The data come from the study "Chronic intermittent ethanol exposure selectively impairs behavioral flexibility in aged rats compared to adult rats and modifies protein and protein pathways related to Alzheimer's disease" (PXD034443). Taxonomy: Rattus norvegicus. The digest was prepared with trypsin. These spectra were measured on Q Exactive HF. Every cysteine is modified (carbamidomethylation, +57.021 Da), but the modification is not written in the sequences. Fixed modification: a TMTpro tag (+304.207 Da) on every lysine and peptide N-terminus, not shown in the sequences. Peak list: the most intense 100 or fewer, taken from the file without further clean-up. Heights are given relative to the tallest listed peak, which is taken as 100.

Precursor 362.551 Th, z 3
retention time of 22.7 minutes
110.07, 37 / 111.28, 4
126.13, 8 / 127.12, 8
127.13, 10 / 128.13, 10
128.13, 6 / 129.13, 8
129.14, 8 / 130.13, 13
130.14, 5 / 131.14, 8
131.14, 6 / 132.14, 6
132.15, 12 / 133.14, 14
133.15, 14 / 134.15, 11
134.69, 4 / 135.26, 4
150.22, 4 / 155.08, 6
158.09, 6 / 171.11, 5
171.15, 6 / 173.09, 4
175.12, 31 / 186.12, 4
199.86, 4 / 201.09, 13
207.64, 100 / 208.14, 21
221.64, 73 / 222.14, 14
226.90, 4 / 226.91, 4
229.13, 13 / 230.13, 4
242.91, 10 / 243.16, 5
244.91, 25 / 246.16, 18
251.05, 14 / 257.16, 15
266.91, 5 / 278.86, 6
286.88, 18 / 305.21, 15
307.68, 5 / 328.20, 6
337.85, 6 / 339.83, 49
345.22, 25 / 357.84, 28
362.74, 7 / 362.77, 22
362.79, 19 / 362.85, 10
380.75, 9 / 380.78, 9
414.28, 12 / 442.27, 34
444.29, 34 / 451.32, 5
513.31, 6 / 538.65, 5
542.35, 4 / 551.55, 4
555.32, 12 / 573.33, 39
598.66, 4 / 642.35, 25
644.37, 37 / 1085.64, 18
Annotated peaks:
110.07	imm(H)
126.13	reporter ion
127.12	reporter ion
127.13	reporter ion
128.13	reporter ion
128.13	reporter ion
129.13	reporter ion
129.14	reporter ion
130.13	reporter ion
130.14	reporter ion
131.14	reporter ion
131.14	reporter ion
132.14	reporter ion
132.15	reporter ion
133.14	reporter ion
133.15	reporter ion
134.15	reporter ion
158.09	y1-17
171.11	internal VA
173.09	internal AE-28
175.12	y1
201.09	internal AE
221.64	b1^2+
222.14	b1^2+ M+1
229.13	y2-17
230.13	y2-17 M+1
246.16	y2
257.16	b2^2+
305.21	cleaved tag
328.20	y3-17
345.22	y3
414.28	a1
442.27	b1
444.29	y4
513.31	b2
555.32	y5-18
573.33	y5
642.35	b3
644.37	y6
1085.64	parent
Peptide matches: {"HAEVVAR": 0.99}
Modified residues: only the fixed ones; Backbone bonds with an ion: 6 of 6; Species: Rattus norvegicus; Precursor neutral mass: 1084.631 Da